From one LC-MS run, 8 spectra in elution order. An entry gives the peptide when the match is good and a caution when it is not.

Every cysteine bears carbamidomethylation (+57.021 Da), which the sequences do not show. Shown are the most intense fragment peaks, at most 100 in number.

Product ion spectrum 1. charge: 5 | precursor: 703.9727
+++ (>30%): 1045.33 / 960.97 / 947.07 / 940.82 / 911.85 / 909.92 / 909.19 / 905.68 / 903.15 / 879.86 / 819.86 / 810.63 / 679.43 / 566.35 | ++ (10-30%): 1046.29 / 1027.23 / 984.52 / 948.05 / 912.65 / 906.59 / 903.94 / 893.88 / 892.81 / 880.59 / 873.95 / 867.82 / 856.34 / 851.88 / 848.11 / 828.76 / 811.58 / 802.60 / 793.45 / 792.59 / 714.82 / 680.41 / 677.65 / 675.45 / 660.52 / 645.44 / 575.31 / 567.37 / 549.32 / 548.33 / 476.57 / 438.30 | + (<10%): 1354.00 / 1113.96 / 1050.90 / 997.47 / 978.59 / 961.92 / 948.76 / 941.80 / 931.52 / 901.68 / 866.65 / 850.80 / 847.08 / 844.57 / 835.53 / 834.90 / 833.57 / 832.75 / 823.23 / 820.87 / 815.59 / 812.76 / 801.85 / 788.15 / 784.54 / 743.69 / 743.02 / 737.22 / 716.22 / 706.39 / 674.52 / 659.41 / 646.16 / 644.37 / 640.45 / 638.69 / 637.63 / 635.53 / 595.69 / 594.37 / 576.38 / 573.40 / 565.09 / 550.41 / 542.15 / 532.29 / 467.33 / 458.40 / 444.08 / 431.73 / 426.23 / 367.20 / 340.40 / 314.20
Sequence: LKKPVAFS(+27.99)DYIHPVCLPDRETAASLLQAGYK (uncertain) / (+27.99)-LKKPVAFSDYIHPVCLPDRETAASLLQAGYK (outside chance)
Localization is not certain.
Annotation, taking the likeliest candidate: 367.20 = y3 +GYK; 438.30 = y4 +A; 566.35 = y5 +Q; 679.43 = y6 +L; 340.40 = y6^2; 792.59 = y7 +L; 810.63 = y15^2; 947.07 = y17^2 +CL; 1045.33 = y19^2 +PV; 1113.96 = y20^2 +H; 911.85 = y24^3; 960.97 = y25^3 +F; 467.33 = b4; 637.63 = b6 +VA; 784.54 = b7 +F; 892.81 = b15^2; 856.34 = b22^3; 909.19 = b24^3 +AS; 1027.23 = b27^3 +LLQ; 1050.90 = b28^3 +A; 548.33 = y5-H2O or b5-H2O; 549.32 = y5-NH3 or b5-NH3; 879.86 = b23^3 or y8; 984.52 = y26^3 or b26^3; 567.37 = y5+i; 680.41 = y6+i

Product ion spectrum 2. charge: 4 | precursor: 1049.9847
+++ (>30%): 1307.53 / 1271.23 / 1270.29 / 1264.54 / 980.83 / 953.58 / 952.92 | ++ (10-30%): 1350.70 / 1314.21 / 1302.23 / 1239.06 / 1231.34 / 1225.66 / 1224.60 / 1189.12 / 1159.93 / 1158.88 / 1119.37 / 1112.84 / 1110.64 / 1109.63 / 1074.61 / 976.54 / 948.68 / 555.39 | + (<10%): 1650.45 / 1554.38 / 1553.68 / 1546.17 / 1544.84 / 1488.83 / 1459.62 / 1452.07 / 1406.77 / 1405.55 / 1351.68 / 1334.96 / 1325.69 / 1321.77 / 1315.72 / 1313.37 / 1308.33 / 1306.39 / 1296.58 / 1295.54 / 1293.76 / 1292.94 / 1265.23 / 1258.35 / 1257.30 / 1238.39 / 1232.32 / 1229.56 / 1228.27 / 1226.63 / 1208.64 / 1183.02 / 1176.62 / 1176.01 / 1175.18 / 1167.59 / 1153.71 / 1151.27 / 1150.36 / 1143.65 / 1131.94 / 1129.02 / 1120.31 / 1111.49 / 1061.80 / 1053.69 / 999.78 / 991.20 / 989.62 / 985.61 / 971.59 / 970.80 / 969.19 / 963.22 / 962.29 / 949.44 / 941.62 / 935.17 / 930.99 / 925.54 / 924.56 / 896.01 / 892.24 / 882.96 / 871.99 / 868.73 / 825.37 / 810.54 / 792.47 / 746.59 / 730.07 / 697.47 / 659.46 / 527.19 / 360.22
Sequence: FLEPFDIDDHQQVHCPYDQLQIYAN(+0.98)GKNIGEFCGK (probable) / FLEPFDIDDHQQVHCPYDQLQIYANGKN(+0.98)IGEFCGK (outside chance)
Localization is not certain.
Annotation, taking the likeliest candidate: 697.47 = y6; 810.54 = y7 +I; 924.56 = y8 +N; 1109.63 = y10 +GK; 555.39 = y10^2; 1224.60 = y11 +N(+0.98); 1295.54 = y12 +A; 730.07 = y13^2 +Y; 1158.88 = y20^2; 1239.06 = y21^2 +C; 1307.53 = y22^2 +H; 871.99 = y22^3; 1112.84 = y28^3; 1270.29 = y32^3; 1350.70 = y34^3 +LE; 1229.56 = b10; 1129.02 = b18^2; 792.47 = y7-H2O; 1074.61 = b9-H2O or y27^3; 1150.36 = y29^3 or y20-NH3^2; 1313.37 = y33^3 or b21^2; 1110.64 = y10+i; 1225.66 = y11+i

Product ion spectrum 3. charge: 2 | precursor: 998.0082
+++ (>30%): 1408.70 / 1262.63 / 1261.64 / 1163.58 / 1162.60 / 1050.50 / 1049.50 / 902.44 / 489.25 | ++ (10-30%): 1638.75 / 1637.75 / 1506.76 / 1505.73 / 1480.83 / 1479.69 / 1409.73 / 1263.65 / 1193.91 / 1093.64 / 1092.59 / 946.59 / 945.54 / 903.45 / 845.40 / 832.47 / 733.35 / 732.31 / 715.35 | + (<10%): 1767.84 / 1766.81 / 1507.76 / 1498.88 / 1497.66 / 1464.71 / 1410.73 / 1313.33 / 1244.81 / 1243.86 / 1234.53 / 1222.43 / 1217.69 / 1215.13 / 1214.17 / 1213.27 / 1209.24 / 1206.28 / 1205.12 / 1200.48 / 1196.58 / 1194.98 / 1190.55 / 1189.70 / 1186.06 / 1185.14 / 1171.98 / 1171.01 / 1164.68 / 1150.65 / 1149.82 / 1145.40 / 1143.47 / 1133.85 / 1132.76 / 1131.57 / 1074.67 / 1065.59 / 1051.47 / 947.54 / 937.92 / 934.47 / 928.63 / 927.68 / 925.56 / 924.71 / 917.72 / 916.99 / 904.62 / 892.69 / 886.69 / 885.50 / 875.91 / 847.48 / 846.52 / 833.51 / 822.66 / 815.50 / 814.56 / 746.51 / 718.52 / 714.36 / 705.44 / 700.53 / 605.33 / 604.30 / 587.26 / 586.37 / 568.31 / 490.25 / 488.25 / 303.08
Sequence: KVEGTAFVIFGIQDGEQR via the M+1 peak (favoured)
Annotation: 303.08 = y2 +QR; 489.25 = y4 +GE; 604.30 = y5 +D; 732.31 = y6 +Q; 845.40 = y7 +I; 902.44 = y8 +G; 1049.50 = y9 +F; 1162.60 = y10 +I; 1261.64 = y11 +V; 1408.70 = y12 +F; 1479.69 = y13 +A; 1637.75 = y15 +GT; 1766.81 = y16 +E; 586.37 = b6; 733.35 = b7 +F; 832.47 = b8 +V; 945.54 = b9 +I; 1092.59 = b10 +F; 1505.73 = b14; 714.36 = y6-H2O; 568.31 = b6-H2O; 715.35 = b7-H2O; 814.56 = b8-H2O; 1074.67 = b10-H2O; 1131.57 = b11-H2O; 490.25 = y4+i; 833.51 = b8+i; 846.52 = y7+i; 903.45 = y8+i; 946.59 = b9+i; 1050.50 = y9+i; 1093.64 = b10+i; 1163.58 = y10+i; 1409.73 = y12+i; 1480.83 = y13+i; 1506.76 = b14+i; 1638.75 = y15+i; 1767.84 = y16+i

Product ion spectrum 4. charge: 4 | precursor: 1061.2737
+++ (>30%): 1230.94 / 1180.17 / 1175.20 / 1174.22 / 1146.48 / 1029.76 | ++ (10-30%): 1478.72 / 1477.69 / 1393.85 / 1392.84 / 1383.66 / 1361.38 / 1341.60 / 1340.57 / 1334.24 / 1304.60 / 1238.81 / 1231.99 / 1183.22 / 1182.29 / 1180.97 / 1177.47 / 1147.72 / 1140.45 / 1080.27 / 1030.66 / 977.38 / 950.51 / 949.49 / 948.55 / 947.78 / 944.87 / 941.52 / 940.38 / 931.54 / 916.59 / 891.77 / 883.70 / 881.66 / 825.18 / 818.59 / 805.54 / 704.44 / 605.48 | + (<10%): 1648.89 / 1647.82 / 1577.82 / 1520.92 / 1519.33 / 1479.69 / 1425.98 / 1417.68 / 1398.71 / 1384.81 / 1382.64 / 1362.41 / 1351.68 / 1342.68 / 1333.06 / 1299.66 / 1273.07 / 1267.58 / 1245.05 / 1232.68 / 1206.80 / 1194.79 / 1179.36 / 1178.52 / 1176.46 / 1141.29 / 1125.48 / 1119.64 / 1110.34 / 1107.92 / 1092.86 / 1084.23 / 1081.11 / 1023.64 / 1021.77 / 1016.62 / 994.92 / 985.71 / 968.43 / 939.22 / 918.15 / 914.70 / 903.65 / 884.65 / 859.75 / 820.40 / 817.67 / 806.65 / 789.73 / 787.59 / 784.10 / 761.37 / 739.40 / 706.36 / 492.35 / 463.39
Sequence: LKHLIVTPSGCGEQNM(+15.99)IGMTPTVIAVHYLDETEQWEK via the M+1 peak (favoured) / LKHLIVTPSGCGEQ(+0.98)NM(+15.99)IGMTPTVIAVHYLDETEQWEK (outside chance)
Annotation, taking the likeliest candidate: 820.40 = y6; 1177.47 = y9 +LDE; 1340.57 = y10 +Y; 1477.69 = y11 +H; 739.40 = y11^2; 1647.82 = y13 +AV; 1029.76 = y17^2; 1080.27 = y18^2 +T; 1174.22 = y20^2 +GM; 1230.94 = y21^2 +I; 1304.60 = y22^2 +M(+15.99); 1361.38 = y23^2 +N; 1146.48 = y30^3; 1180.17 = y31^3 +T; 1334.24 = y35^3; 492.35 = b4; 605.48 = b5 +I; 704.44 = b6 +V; 805.54 = b7 +T; 1206.80 = b11; 1392.84 = b13 +GE; 1520.92 = b14 +Q; 1333.06 = b25^2; 1382.64 = b26^2 +V; 787.59 = b7-H2O; 806.65 = b7+i; 1178.52 = y9+i; 1393.85 = b13+i; 1478.72 = y11+i; 1648.89 = y13+i

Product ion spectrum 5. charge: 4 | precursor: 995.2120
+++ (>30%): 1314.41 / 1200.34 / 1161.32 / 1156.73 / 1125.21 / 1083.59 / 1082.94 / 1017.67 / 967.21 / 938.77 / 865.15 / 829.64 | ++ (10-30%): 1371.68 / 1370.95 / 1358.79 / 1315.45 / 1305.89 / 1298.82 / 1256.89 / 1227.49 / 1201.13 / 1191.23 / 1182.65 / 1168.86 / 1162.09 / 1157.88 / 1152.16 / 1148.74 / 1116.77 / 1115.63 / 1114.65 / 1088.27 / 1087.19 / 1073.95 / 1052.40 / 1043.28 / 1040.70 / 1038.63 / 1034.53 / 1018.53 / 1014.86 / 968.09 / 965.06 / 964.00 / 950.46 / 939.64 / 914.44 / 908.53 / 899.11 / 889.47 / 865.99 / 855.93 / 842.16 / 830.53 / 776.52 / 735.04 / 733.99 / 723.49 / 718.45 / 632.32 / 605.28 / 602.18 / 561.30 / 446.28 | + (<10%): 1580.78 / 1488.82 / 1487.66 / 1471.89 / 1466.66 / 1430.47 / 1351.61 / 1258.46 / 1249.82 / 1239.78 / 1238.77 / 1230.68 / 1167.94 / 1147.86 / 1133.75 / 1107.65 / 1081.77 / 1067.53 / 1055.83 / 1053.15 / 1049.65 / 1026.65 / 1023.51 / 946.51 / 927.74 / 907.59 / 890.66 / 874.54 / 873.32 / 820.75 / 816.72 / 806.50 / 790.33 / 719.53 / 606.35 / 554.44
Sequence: YRGDQDATMSILDISM(+15.99)MTGFAPDTDDLKQLAN(+0.98)GVDR (favoured) / YRGDQDATMSILDISMM(+15.99)TGFAPDTDDLKQLAN(+0.98)GVDR (outside chance)
Localization is not certain.
Annotation, taking the likeliest candidate: 446.28 = y4; 561.30 = y5 +N(+0.98); 632.32 = y6 +A; 1114.65 = y10; 723.49 = y13^2 +TDD; 829.64 = y15^2 +PD; 865.15 = y16^2 +A; 938.77 = y17^2 +F; 967.21 = y18^2 +G; 1017.67 = y19^2 +T; 1082.94 = y20^2 +M; 1156.73 = y21^2 +M(+15.99); 1200.34 = y22^2 +S; 1256.89 = y23^2 +I; 1314.41 = y24^2 +D; 1370.95 = y25^2 +L; 1351.61 = b12; 1466.66 = b13 +D; 733.99 = b13^2; 790.33 = b14^2 +I; 1023.51 = b18^2; 1161.32 = b21^2 +GFA; 1152.16 = b21-H2O^2; 1115.63 = y10+i

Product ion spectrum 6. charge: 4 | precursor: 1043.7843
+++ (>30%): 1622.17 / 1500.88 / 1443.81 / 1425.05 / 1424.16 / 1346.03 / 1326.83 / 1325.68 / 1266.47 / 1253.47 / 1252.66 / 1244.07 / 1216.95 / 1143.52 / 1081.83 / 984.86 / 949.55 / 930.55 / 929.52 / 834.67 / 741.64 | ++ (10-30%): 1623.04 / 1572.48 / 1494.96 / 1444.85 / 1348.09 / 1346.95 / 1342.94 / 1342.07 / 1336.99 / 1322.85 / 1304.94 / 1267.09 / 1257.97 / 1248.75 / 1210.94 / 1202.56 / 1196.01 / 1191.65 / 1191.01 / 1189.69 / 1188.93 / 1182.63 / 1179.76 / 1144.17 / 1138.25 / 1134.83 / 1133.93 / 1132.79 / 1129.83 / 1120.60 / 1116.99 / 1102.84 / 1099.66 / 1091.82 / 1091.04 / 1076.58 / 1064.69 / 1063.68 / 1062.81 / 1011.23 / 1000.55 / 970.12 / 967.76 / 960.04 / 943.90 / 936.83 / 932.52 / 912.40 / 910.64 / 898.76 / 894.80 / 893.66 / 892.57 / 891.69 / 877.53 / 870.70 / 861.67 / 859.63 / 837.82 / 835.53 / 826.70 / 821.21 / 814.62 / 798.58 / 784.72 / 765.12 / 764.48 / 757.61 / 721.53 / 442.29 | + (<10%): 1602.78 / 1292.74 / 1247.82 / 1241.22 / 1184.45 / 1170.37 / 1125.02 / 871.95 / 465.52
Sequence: ILDDLSPRDQFNLIVFSTEATQ(+0.98)WRPSLVPASAENVNK (favoured) / ILDDLSPRDQFNLIVFSTEATQWRPSLVPASAENVN(+0.98)K (outside chance) / ILDDLSPRDQFNLIVFSTEATQWRPSLVPASAEN(+0.98)VNK (outside chance)
Localization is not certain.
Annotation, taking the likeliest candidate: 929.52 = y9; 1325.68 = y13; 741.64 = y14^2 +R; 834.67 = y15^2 +W; 949.55 = y17^2 +TQ(+0.98); 984.86 = y18^2 +A; 1143.52 = y21^2 +STE; 1216.95 = y22^2 +F; 1266.47 = y23^2 +V; 910.64 = b8; 764.48 = b13^2; 821.21 = b14^2 +I; 870.70 = b15^2 +V; 1102.84 = b19^2; 1188.93 = b21^2 +AT; 1253.47 = b22^2 +Q(+0.98); 1346.03 = b23^2 +W; 1424.16 = b24^2 +R; 1622.17 = b28^2; 912.40 = y9-NH3; 892.57 = b8-H2O; 1138.25 = b20^2 or b30^3; 930.55 = y9+i; 1326.83 = y13+i

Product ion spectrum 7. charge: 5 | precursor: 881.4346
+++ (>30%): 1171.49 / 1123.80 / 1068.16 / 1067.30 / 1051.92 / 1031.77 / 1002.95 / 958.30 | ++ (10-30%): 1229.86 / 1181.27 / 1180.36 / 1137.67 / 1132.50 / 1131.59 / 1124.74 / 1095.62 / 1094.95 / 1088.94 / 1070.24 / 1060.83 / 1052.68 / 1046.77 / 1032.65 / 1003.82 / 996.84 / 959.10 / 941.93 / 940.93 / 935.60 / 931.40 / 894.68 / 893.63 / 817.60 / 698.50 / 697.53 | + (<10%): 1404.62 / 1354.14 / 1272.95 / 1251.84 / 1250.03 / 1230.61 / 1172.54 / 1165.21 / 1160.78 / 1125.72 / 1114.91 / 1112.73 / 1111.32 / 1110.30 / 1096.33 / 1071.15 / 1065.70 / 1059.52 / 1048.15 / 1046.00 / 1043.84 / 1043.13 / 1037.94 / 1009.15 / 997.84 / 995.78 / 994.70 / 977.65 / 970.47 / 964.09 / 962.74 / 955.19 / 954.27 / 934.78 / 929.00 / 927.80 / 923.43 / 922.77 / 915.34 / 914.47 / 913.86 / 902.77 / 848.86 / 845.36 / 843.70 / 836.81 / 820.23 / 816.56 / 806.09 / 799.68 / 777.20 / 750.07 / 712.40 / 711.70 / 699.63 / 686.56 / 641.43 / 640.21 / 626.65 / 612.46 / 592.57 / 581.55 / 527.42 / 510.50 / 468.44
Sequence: unknown

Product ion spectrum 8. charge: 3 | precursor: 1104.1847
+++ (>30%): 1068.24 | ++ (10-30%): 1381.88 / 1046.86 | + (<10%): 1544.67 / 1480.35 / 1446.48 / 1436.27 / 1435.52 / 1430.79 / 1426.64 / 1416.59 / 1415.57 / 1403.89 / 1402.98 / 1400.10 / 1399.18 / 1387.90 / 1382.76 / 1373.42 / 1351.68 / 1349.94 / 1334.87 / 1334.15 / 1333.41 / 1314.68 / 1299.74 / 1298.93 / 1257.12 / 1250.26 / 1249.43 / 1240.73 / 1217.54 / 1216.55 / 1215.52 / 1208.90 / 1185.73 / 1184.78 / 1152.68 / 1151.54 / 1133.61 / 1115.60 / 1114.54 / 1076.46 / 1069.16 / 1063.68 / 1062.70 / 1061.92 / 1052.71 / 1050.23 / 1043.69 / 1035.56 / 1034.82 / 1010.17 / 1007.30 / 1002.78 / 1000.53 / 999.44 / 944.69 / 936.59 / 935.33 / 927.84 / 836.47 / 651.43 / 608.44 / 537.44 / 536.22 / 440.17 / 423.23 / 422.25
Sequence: QAKEPCVESLVSQYFQ(+0.98)TVTDYGKDLM(+15.99)EK (favoured) / QAKEPCVESLVSQ(+0.98)YFQTVTDYGKDLM(+15.99)EK (outside chance)
Localization is not certain.
Annotation, taking the likeliest candidate: 836.47 = y7; 999.44 = y8 +Y; 1215.52 = y10 +TD; 1415.57 = y12 +TV; 1035.56 = y17^2; 1249.43 = y21^2; 440.17 = b4-NH3; 1000.53 = y8+i; 1216.55 = y10+i; 1416.59 = y12+i

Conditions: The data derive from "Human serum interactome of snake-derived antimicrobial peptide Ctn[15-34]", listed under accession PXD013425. Sample: Homo sapiens. Enzymatic digestion was performed using trypsin. Spectra were acquired by CID fragmentation; the instrument was LTQ Orbitrap Velos. Low-resolution MS/MS; allow 0.5 m/z on fragment masses.